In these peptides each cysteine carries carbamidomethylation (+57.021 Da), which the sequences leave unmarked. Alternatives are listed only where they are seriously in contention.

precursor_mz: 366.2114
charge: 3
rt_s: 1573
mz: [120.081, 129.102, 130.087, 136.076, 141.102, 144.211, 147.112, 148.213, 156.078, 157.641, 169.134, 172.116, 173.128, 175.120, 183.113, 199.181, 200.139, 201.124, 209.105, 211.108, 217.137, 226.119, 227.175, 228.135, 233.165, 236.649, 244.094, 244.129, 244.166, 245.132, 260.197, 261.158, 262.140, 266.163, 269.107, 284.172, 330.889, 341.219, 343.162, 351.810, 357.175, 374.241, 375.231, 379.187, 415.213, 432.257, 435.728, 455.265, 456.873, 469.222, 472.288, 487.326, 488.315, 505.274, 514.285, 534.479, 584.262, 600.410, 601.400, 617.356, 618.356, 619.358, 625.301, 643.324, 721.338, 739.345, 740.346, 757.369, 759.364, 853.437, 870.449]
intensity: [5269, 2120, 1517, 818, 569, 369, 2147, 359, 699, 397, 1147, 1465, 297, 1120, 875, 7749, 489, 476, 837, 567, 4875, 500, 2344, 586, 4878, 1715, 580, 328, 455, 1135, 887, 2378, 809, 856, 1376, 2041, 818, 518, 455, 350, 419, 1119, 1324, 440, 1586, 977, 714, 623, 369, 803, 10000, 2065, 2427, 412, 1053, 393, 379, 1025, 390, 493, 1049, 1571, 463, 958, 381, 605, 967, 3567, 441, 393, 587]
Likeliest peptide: ILLNEVMHK, near certain, 99%
Explained intensity: 32%
Bonds covered: 7 of 8
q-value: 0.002
Neutral mass: 1095.612 Da
Peptide ends: one end was not made by the enzyme
Order not shown by the fragments: none
Ion assignments: 147.112 = y1, 284.172 = y2, 415.213 = y3, 514.285 = y4, 643.324 = y5, 757.369 = y6, 379.187 = y6++, 870.449 = y7, 435.728 = y7++, 227.175 = b2, 129.102 = y1-H2O, 130.087 = y1-NH3, 266.163 = y2-H2O, 740.346 = y6-NH3, 199.181 = a2, 341.219 = int(LLN), 343.162 = int(NEV), 357.175 = int(LNE)

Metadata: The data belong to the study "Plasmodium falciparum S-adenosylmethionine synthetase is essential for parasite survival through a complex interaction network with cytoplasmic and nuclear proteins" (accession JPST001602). Recorded for this sample: organism: Plasmodium falciparum; strain: NF54; extract: streptavidin pull-down of biotinylated proteins; method: nanoLC-MS/MS Orbitrap Exploris 480 DDA positive mode. Enzyme used for proteolysis: trypsin. Fragmentation used: HCD.